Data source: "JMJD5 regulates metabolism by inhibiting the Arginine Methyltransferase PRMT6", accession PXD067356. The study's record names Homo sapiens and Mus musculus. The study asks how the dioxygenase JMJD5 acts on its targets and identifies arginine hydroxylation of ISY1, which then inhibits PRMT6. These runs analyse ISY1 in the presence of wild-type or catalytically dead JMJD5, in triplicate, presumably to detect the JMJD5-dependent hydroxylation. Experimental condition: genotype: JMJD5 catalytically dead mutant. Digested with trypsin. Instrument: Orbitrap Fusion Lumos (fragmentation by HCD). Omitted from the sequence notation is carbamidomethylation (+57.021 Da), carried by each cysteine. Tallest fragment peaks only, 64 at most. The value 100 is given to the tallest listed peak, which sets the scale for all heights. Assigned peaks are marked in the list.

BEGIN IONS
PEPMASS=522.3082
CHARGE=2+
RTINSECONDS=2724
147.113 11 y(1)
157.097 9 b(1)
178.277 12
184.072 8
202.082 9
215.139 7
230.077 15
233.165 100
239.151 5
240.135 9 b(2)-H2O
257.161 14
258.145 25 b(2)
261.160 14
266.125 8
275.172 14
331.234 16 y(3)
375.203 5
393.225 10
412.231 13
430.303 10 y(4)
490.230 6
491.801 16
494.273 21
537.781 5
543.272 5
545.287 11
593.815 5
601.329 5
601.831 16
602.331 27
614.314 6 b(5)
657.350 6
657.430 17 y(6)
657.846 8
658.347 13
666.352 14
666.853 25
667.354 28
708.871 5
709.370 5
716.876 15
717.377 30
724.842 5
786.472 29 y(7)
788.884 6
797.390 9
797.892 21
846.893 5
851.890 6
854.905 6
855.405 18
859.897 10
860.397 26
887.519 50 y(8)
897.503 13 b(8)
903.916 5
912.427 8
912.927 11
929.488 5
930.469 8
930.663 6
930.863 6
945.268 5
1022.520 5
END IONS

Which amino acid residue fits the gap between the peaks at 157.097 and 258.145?
Observed 101.048, residue mass 101.048, matched to threonine (T).

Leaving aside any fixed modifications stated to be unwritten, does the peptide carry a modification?
Yes; carbamylation on the N-terminus.

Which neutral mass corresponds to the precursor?
In daltons, 1042.602, from (m/z − 1.00728) × 2.

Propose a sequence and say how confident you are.
(carb)-LTENLVALK [85%]; alternatively something else [15%]